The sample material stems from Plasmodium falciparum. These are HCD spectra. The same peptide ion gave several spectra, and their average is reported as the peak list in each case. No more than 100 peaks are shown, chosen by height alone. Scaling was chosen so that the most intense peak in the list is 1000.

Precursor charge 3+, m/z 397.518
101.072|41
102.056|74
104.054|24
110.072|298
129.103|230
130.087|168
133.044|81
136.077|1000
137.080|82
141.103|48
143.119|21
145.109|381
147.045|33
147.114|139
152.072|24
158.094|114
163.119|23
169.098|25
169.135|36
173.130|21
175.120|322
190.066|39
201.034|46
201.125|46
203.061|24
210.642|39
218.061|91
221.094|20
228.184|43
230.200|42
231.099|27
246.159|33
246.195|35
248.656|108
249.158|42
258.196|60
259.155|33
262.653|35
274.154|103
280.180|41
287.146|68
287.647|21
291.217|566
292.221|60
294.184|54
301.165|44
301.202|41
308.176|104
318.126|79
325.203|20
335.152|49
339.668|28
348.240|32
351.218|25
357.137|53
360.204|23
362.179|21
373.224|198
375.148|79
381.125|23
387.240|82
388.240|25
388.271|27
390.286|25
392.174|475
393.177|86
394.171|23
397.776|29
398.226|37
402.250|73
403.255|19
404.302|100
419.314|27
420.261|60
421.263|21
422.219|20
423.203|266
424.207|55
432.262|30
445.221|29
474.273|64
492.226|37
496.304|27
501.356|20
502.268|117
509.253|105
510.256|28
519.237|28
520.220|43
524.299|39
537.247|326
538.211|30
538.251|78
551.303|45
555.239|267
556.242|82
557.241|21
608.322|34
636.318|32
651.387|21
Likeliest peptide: (itraq4)-YDNVYGC(cam)R (99%)
PTMs: an iTRAQ 4-plex tag on the N-terminus and carbamidomethylation on C7; Elemental formula: C48[13C]3H75N14[15N]O16S; Calculated monoisotopic mass: 1189.5308 Da; Source protein: Adenosylhomocysteinase (PFE1050w, P50250)
Assignments: 175.120: y1 | 335.152: y2 | 392.174: y3 | 555.239: y4 | 308.176: b1 | 423.203: b2 | 537.247: b3 | 636.318: b4 | 158.094: y1-NH3 | 318.126: y2-NH3 | 375.148: y3-NH3 | 538.211: y4-NH3 | 519.237: b3-H2O | 520.220: b3-NH3 | 280.180: a1 | 509.253: a3 | 608.322: a4 | 190.066: int GC(cam)-CO | 218.061: int GC(cam) | 221.094: int YG | 381.125: int YGC(cam) | 133.044: immonium C(cam) | 136.077: immonium Y | 145.109: cleaved tag | 137.080: immonium Y iso1 | 393.177: y3 iso1 | 424.207: b2 iso1 | 510.256: a3 iso1 | 538.251: b3 iso1 | 556.242: y4 iso1 | 557.241: y4 iso2